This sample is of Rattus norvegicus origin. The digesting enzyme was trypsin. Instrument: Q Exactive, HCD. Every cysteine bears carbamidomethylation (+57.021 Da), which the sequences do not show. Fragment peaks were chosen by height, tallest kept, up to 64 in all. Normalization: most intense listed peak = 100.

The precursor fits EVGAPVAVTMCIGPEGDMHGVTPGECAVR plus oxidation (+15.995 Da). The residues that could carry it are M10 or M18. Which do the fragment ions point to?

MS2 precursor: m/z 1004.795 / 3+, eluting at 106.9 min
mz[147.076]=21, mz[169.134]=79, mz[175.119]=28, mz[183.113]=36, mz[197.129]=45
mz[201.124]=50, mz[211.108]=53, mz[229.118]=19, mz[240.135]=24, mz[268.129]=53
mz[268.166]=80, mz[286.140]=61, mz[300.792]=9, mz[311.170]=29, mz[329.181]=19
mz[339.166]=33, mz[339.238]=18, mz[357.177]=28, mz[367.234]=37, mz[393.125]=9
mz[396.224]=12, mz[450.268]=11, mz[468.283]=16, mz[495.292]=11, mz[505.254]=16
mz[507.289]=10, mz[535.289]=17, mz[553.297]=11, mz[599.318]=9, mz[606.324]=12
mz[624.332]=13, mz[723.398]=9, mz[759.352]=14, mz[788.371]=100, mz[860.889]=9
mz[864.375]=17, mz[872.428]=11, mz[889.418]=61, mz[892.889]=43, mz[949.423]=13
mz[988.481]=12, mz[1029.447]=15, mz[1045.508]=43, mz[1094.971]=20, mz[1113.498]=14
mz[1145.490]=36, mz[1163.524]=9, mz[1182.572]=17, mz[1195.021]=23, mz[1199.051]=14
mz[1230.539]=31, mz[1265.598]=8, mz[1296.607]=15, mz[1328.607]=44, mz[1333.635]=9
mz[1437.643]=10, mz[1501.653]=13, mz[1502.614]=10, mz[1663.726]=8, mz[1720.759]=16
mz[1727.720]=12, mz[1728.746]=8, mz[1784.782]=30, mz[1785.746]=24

The modification sits at M18, so the peptide is EVGAPVAVTMCIGPEGDM[Oxidation]HGVTPGECAVR. Ion evidence (y16 2+ at 864.375, y17 2+ at 892.889 and y17 at 1784.782) fits M18, not M10.

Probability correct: 99%
Assignments: internal-PV-CO 169.13 | y1 175.12 | internal-PV 197.13 | a2 201.12 | b2-H2O 211.11 | b2 229.12 | b3-H2O 268.13 | internal-APV 268.17 | b3 286.14 | a4 329.18 | b4-H2O 339.17 | b4 357.18 | internal-PVAV 367.23 | internal-TMC 393.13 | internal-PVAVT 468.28 | y4 505.25 | b6-H2O 535.29 | b6 553.30 | internal-PVAVTM 599.32 | b7-H2O 606.32 | b7 624.33 | b8 723.40 | y7 788.37 | y17-CH4SO 2+ 860.89 | y16 2+ 864.38 | y8 889.42 | y17 2+ 892.89 | y18 2+ 949.42 | y9 988.48 | y19 2+ 1029.45 | y10 1045.51 | y20 2+ 1094.97 | y21 2+ 1145.49 | y11 1182.57 | y22 2+ 1195.02 | y23 2+ 1230.54 | y12-CH4SO 1265.60 | y25-CH4SO 2+ 1296.61 | y25 2+ 1328.61 | y14-CH4SO 1437.64 | y14 1501.65 | y17-CH4SO 1720.76 | y16 1727.72 | y17 1784.78